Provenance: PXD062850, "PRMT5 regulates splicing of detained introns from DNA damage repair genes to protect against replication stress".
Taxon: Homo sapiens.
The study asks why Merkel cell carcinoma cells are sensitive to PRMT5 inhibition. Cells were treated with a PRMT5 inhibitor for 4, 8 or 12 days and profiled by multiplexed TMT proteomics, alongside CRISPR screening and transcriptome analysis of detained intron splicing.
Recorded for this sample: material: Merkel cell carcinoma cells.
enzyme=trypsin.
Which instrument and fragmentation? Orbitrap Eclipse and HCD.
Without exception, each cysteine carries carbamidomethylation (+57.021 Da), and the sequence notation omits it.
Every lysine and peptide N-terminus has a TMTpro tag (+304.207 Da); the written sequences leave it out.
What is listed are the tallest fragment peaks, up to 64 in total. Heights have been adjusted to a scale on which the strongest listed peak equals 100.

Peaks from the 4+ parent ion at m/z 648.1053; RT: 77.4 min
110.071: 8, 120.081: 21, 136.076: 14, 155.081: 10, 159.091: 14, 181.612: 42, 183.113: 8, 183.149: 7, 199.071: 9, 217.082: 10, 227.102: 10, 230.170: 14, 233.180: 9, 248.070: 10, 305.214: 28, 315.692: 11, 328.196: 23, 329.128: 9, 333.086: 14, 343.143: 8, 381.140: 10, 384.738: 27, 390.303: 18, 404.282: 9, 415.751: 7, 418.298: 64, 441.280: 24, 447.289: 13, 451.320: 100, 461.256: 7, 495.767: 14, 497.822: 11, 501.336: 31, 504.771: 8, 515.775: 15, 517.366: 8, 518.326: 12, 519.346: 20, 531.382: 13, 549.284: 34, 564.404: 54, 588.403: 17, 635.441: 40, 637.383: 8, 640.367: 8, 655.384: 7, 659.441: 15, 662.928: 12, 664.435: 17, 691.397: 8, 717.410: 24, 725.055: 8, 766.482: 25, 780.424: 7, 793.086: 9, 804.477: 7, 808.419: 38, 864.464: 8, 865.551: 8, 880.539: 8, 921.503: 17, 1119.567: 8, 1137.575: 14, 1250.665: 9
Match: ITECLSELCSVQVMALK [99%]
PTMs: only the fixed ones
Monoisotopic mass: 2588.3873 Da
Precursor error: +1.8 ppm
Intensity explained: 46%
Cleavages seen: 11 of 16
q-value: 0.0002
Identified fragments: 199.071 int SE-H2O; 217.082 int SE; 248.070 int CS; 305.214 whole tag; 390.303 a1; 418.298 b1; 451.320 y1; 501.336 b2-H2O; 519.346 b2; 564.404 y2; 635.441 y3; 766.482 y4; 780.424 a4; 808.419 b4; 865.551 y5; 921.503 b5; 1119.567 b7-H2O; 1137.575 b7; 1250.665 b8